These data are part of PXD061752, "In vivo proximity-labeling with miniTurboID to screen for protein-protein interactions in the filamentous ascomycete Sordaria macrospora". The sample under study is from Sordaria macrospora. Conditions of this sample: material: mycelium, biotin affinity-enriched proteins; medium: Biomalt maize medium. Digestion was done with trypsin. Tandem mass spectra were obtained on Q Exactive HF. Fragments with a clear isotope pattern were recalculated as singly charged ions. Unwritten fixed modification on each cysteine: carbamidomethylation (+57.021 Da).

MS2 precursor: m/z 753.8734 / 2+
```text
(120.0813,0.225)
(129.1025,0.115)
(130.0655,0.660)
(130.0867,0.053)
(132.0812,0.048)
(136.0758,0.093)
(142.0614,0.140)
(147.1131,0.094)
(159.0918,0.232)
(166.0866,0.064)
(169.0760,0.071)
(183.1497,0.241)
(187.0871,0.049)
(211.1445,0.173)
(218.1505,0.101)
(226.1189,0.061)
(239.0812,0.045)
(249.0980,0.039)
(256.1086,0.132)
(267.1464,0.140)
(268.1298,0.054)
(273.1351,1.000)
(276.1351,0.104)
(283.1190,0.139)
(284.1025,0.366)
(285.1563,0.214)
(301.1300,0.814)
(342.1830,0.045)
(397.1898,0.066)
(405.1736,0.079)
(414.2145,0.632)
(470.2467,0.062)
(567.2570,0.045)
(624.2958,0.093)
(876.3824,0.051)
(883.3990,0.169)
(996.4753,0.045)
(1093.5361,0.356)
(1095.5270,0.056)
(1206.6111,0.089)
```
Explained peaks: {"129.1025": "y1-H2O", "130.0867": "y1-NH3", "136.0758": "imm. Y", "147.1131": "y1", "159.0918": "imm. W", "183.1497": "int. LP-CO", "211.1445": "int. LP", "218.1505": "y2", "273.1351": "a2", "283.1190": "b2-H2O", "284.1025": "b2-NH3", "301.1300": "b2", "342.1830": "int. PIM", "397.1898": "b3-NH3", "414.2145": "b3", "470.2467": "int. PIMQ", "624.2958": "y5", "883.3990": "y7", "996.4753": "y8", "1093.5361": "y9", "1206.6111": "y10"}
Best candidate: NWLPIMQNYEAK [0.99]
Chemical formula: C69H103N17O19S
Mass error: -1.0 ppm
Intensity explained: 69%
Backbone bonds with an ion: 7 of 11
From protein: alanine--glyoxylate transaminase (SMACR_02504, A0A8S8ZFM6)
Protein positions: 297-308
Precursor neutral mass: 1505.732 Da
Residues whose order the peaks leave open: N1-W2, M6-Q7, N8-E10